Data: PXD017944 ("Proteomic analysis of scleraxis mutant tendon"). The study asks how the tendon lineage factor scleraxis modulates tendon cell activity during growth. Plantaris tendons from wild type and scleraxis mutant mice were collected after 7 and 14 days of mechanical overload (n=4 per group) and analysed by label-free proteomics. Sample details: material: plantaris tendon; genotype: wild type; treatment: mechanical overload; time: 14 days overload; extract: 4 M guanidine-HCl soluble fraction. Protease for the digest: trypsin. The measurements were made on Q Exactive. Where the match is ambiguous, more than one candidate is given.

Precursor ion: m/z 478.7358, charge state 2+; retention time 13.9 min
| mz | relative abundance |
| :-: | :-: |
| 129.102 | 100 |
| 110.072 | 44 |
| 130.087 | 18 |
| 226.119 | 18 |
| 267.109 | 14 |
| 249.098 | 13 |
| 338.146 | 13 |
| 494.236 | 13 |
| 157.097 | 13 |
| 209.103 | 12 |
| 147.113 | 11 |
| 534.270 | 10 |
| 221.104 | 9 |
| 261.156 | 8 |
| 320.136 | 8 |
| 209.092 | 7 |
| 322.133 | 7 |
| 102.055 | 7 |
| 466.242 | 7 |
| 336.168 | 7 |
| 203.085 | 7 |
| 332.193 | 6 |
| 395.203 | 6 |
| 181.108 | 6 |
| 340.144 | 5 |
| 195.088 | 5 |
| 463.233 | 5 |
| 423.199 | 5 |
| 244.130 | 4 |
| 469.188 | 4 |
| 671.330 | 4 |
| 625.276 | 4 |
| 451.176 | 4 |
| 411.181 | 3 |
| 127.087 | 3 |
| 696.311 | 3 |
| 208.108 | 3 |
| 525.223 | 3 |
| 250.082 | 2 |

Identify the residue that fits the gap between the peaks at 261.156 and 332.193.
Gap: 71.037 | Match: alanine (A) | Residue mass: 71.037

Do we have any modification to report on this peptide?
No reportable modification.

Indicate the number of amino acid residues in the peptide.
9 residues.

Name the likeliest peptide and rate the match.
{"GVEHAMANK": "99%"}

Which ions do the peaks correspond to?
147.11 -> y1 +K | 261.16 -> y2 +N | 332.19 -> y3 +A | 463.23 -> y4 +M | 534.27 -> y5 +A | 671.33 -> y6 +H | 336.17 -> y6 2+ | 157.10 -> b2 +GV | 423.20 -> b4 +EH | 494.24 -> b5 +A | 625.28 -> b6 +M | 696.31 -> b7 +A | 130.09 -> y1-NH3 | 244.13 -> y2-NH3 | 129.10 -> a2 | 395.20 -> a4 | 466.24 -> a5 | 181.11 -> int HA-CO | 203.09 -> int AM | 209.10 -> int HA | 249.10 -> int EH-H2O | 267.11 -> int EH | 320.14 -> int EHA-H2O | 338.15 -> int EHA | 340.14 -> int HAM | 411.18 -> int HAMA | 469.19 -> int EHAM | 102.06 -> imm(E) | 110.07 -> imm(H)

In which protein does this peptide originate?
Thrombospondin-1 (Thbs1, P35441), residues 633 to 641.

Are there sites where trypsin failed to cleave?
None were missed.

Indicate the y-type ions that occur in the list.
y1, y2, y3, y4, y5 and y6.

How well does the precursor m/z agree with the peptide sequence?
That is an error of +2.6 ppm, since the calculated m/z is 478.7346.